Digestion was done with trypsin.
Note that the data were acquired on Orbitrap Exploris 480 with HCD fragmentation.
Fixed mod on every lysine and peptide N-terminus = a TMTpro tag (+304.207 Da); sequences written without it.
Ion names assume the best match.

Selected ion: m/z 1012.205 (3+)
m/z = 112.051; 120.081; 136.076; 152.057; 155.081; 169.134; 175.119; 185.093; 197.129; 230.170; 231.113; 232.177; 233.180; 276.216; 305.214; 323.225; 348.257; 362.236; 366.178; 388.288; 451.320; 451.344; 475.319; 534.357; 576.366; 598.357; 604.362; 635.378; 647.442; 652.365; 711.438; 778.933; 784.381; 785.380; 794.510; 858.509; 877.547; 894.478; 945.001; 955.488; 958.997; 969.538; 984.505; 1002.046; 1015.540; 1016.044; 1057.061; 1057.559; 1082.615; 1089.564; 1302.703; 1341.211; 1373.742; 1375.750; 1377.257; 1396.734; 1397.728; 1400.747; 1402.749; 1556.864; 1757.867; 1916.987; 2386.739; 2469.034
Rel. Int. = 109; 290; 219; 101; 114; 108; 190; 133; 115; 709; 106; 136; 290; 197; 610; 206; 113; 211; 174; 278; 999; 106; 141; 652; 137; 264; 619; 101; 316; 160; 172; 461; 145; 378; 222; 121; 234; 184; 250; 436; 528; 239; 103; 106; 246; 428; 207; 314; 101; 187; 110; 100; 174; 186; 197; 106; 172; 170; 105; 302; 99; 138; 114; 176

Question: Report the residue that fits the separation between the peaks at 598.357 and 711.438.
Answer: It works out to 113.081, which fits leucine or isoleucine (L/I) (residue mass 113.084).

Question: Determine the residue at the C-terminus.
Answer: Lysine, symbol K.

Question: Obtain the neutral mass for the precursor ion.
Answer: 3033.593 Da, where the mass equals 3 times (m/z − 1.00728).

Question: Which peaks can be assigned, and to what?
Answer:
* 451.320 = y1 +K
* 598.357 = y2 +M[Oxidation]
* 711.438 = y3 +L
* 858.509 = y4 +F
* 362.236 = b1 +G
* 475.319 = b2 +L
* 604.362 = b3 +E
* 635.378 = b9^2
* 1556.864 = b12 +ATD
* 778.933 = b12^2
* 894.478 = b15^2 +SSG
* 1916.987 = b16 +E
* 958.997 = b16^2
* 1015.540 = b17^2 +L
* 534.357 = y2-64
* 647.442 = y3-64
* 794.510 = y4-64
* 969.538 = b6-17
* 1082.615 = b7-17
* 576.366 = a3
* 120.081 = imm F
* 305.214 = whole tag
* 1016.044 = b17^2 isotope

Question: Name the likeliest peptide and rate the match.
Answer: GLEPERIIGATDSSGELM[Oxidation]FLM[Oxidation]K (confident)

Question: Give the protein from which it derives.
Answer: Chromobox protein homolog 1 (CBX1, P83916), residues 116 to 137.

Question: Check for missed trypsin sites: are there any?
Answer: n = 1; after R6.

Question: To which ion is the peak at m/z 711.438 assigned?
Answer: Identity of m/z 711.438: y3 - the last 3 residues (LMK), charge 1+.

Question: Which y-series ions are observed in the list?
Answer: y1, y2, y3 and y4.